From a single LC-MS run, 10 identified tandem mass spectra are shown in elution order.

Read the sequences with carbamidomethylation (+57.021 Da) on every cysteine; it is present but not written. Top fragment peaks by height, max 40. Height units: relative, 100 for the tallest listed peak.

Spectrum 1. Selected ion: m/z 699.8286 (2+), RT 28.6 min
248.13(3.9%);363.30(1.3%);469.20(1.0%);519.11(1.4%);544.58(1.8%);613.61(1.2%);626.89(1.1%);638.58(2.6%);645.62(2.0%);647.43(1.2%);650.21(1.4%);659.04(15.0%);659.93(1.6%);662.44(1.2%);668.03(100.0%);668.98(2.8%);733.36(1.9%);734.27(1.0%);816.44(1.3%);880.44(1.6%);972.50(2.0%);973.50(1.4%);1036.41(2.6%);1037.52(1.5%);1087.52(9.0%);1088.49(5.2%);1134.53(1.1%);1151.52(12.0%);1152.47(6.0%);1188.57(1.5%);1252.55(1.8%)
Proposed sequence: RPCFTAM[+15.9949]GVDTK (prob. 90%)
Fragment ions:
1151.52 → b10
1152.47 → b10+i
248.13 → y2
1036.41 → b9
733.36 → b6
1252.55 → b11
1037.52 → b9+i
734.27 → b6+i

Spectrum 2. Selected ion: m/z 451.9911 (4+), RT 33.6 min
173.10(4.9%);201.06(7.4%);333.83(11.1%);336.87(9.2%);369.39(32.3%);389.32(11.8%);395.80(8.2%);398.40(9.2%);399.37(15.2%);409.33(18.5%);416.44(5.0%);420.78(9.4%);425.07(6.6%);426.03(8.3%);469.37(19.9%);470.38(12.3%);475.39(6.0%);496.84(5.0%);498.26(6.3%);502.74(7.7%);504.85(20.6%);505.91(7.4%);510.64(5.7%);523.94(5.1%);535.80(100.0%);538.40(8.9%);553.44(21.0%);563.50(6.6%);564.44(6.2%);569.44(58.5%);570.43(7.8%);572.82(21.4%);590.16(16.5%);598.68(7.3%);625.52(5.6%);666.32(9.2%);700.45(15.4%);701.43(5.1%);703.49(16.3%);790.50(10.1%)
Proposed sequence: VTVRPFPAAAEGAEPHR (prob. 99%)
Fragment ions:
535.80 → y15(3+)
569.44 → y16(3+)
369.39 → y11(3+)
553.44 → b5
504.85 → y10(2+)
469.37 → y9(2+)
409.33 → y3
700.45 → b6
399.37 → b7(2+)
333.83 → y6(2+)
336.87 → y10(3+)
666.32 → y6
398.40 → y7(2+)
538.40 → y4
426.03 → b8-18(2+)
201.06 → b2
625.52 → b13-18(2+)
701.43 → b6+i

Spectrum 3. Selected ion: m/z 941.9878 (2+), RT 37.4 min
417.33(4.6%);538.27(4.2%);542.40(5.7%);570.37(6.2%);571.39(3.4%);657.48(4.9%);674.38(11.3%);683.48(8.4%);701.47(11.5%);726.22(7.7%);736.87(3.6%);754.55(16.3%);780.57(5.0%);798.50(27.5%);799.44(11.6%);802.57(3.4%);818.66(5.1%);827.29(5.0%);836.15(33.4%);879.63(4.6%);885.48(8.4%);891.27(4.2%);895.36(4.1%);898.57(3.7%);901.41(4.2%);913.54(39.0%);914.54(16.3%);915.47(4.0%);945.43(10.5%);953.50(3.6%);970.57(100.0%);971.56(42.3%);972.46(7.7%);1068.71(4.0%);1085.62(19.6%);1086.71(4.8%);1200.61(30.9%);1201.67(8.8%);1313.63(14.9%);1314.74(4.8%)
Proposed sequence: IVYGHLDDPAKQEIER (prob. 99%)
Fragment ions:
970.57 → y8
971.56 → y8+i
913.54 → b8
836.15 → y14(2+)
1200.61 → y10
798.50 → b7
1085.62 → y9
914.54 → b8+i
754.55 → y13(2+)
1313.63 → y11
799.44 → b7+i
674.38 → y5
1201.67 → y10+i
683.48 → b6
885.48 → y15(2+) or a8
570.37 → b5
542.40 → a5
780.57 → b7-18
1314.74 → y11+i
1086.71 → y9+i
417.33 → y3
895.36 → b8-18
1068.71 → y9-17
953.50 → y8-17
802.57 → y6

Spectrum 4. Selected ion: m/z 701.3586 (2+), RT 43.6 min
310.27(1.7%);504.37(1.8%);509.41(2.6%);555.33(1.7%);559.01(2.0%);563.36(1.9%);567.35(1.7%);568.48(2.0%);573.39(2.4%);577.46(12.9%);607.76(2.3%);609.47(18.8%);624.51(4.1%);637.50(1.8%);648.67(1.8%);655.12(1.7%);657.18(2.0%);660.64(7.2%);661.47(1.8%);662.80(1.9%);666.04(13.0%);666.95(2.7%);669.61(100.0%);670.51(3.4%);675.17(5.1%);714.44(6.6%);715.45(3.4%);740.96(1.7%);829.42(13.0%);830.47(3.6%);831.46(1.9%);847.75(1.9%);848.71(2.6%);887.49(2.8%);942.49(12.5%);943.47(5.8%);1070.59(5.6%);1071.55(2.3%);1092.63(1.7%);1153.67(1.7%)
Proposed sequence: AIM[+15.9949]KLDFEQYK (prob. 99%)
Fragment ions:
609.47 → y9(2+)
666.04 → y10(2+)
829.42 → y6
942.49 → y7
714.44 → y5
943.47 → y7+i
1070.59 → y8
830.47 → y6+i
715.45 → y5+i
573.39 → b5
1071.55 → y8+i
567.35 → y4
555.33 → b5-18

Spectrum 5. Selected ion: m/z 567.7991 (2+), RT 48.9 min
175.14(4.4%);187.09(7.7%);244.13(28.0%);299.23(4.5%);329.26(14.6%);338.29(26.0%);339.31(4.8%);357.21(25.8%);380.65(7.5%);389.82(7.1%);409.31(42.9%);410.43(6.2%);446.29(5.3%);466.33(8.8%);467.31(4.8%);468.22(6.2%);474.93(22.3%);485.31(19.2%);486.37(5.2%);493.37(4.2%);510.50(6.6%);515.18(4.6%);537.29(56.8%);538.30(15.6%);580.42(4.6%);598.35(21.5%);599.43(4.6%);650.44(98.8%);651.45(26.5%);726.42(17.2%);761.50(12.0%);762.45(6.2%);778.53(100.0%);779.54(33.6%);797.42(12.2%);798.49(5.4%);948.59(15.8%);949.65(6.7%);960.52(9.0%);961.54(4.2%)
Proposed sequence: DAGLQLQAYR (prob. 99%)
Fragment ions:
778.53 → y6
650.44 → y5
537.29 → y4
409.31 → y3
779.54 → y6+i
244.13 → b3
651.45 → y5+i
338.29 → y2
357.21 → b4
474.93 → y8(2+)
598.35 → b6
485.31 → b5
726.42 → b7
948.59 → y8
538.30 → y4+i
329.26 → a4
797.42 → b8
761.50 → y6-17
960.52 → b9
187.09 → b2
389.82 → y6(2+)
949.65 → y8+i
510.50 → y9(2+)
410.43 → y3+i
762.45 → y6-17+i
468.22 → b5-17
798.49 → b8+i
446.29 → y7(2+)
486.37 → b5+i
580.42 → b6-18
599.43 → b6+i
175.14 → y1
961.54 → b9+i

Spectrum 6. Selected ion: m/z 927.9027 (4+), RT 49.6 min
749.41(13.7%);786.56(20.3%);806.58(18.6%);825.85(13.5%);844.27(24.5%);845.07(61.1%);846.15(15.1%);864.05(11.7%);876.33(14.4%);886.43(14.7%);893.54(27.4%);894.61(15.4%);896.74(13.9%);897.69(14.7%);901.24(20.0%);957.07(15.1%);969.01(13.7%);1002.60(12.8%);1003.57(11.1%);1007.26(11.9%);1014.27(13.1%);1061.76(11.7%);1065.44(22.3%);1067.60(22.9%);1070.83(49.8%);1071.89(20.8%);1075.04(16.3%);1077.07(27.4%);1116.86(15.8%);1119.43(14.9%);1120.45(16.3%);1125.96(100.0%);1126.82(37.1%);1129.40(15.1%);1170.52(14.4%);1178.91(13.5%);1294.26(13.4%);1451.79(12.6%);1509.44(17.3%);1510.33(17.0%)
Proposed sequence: WYAGAVHTHNVCAGYPQGGIDTCQGDSGGPLM[+15.9949]CR (prob. 90%)
Fragment ions:
1125.96 → b32(3+)
1070.83 → b20(2+)
893.54 → y8
1065.44 → y10
806.58 → y7
1509.44 → b29(2+)
894.61 → y8+i
957.07 → b17(2+)
886.43 → b8
876.33 → y8-17 or b24-18(3+)
749.41 → y6
1178.91 → b22(2+) or b33(3+)
1014.27 → b19(2+)
1061.76 → b20-18(2+)

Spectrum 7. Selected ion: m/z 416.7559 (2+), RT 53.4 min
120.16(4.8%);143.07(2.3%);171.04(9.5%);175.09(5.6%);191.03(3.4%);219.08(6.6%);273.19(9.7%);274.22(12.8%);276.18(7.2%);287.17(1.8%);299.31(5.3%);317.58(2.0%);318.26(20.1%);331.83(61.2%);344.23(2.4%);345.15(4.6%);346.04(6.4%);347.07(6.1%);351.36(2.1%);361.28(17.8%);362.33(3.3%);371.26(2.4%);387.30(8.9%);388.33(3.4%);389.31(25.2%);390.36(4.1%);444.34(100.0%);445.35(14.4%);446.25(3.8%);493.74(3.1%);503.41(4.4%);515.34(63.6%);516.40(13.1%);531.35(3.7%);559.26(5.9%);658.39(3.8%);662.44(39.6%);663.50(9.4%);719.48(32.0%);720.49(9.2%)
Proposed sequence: LGFAGIVR (prob. 99%)
Fragment ions:
444.34 → y4
515.34 → y5
331.83 → y6(2+)
662.44 → y6
719.48 → y7
389.31 → b4
318.26 → b3
361.28 → a4
445.35 → y4+i
516.40 → y5+i
274.22 → y2
171.04 → b2
663.50 → y6+i
720.49 → y7+i
387.30 → y3
559.26 → b6
175.09 → y1
120.16 → F immonium
390.36 → b4+i
446.25 → b5
658.39 → b7
531.35 → a6
371.26 → b4-18
143.07 → a2

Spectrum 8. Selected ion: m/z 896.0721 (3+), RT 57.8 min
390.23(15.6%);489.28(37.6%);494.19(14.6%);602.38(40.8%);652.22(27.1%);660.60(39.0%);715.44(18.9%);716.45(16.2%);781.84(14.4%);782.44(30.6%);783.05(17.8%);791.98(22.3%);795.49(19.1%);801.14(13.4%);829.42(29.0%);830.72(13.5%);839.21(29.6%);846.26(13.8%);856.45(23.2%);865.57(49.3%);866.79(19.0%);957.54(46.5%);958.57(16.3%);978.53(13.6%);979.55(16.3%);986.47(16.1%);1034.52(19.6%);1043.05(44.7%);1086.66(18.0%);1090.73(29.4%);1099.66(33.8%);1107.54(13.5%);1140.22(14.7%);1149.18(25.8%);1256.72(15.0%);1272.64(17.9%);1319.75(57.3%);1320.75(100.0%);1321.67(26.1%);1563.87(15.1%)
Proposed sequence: CCKQSDINTCFGEEGANLIVQSR (prob. 90%)
Fragment ions:
865.57 → b14(2+)
957.54 → y9
1043.05 → b18(2+)
602.38 → y5
489.28 → y4
1099.66 → b19(2+)
829.42 → y7
1149.18 → b20(2+)
856.45 → b14-18(2+)
791.98 → b13-18(2+)
715.44 → y6
1086.66 → y10
1272.64 → y12
958.57 → y9+i
986.47 → b17(2+)
390.23 → y3
1256.72 → b22(2+)
1140.22 → b20-18(2+)
781.84 → y14-17(2+) or y14-18(2+)
1107.54 → b9
801.14 → b13(2+)

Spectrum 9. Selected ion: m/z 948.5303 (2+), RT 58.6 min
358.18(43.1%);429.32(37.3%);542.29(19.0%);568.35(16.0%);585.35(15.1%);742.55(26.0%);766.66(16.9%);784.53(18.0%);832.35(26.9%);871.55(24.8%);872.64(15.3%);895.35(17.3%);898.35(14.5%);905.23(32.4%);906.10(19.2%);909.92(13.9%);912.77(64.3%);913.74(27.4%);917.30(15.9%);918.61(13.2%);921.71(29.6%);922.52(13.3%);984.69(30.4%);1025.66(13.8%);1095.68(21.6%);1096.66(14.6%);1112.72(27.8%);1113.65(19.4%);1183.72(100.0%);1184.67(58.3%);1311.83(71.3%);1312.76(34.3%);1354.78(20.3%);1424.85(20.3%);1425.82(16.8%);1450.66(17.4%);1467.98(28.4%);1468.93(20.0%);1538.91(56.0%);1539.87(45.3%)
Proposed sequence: TNQQLKAQLESIIAPNK (prob. 99%)
Fragment ions:
1183.72 → y11
1311.83 → y12
1184.67 → y11+i
1538.91 → b14
1539.87 → b14+i
358.18 → y3
429.32 → y4
1312.76 → y12+i
984.69 → y9
1467.98 → b13
1112.72 → y10
742.55 → y7
871.55 → y8
1095.68 → y10-17
1354.78 → b12
1424.85 → y13
1468.93 → b13+i
1113.65 → y10+i
542.29 → y5
784.53 → b7
1425.82 → y13+i
568.35 → b5-17
872.64 → y8+i
585.35 → b5
1096.66 → y10-17+i
898.35 → y16(2+)
1025.66 → b9

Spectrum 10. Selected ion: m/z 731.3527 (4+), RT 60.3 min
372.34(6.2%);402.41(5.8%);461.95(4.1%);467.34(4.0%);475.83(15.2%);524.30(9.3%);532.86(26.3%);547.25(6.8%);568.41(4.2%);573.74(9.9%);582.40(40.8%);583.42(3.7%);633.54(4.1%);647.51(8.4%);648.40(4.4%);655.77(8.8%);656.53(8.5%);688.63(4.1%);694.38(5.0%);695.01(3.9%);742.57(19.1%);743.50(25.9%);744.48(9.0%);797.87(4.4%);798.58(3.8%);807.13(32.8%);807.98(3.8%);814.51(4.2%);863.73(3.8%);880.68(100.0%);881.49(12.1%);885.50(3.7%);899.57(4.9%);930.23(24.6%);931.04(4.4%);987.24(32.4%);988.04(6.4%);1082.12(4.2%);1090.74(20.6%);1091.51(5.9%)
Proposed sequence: THHQANNFNVFEGMVCHGVPVATISR (prob. 99%)
Fragment ions:
880.68 → y16(2+)
582.40 → b10(2+)
807.13 → y15(2+)
987.24 → y18(2+)
532.86 → b9(2+)
743.50 → y7
930.23 → y17(2+)
1090.74 → b19(2+)
742.57 → y14(2+)
475.83 → b8(2+)
744.48 → y7+i
655.77 → b11(2+)
372.34 → y7(2+)
402.41 → b7(2+)
899.57 → y9
814.51 → b14(2+)

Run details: Taxonomy: Gallus gallus. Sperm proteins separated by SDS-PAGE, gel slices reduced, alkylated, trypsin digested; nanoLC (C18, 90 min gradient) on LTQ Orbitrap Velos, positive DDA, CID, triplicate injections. Sample conditions: material: spermatozoa. enzyme=trypsin. Spectra were acquired on LTQ Orbitrap Velos. Fragment m/z values are accurate only to about 0.5.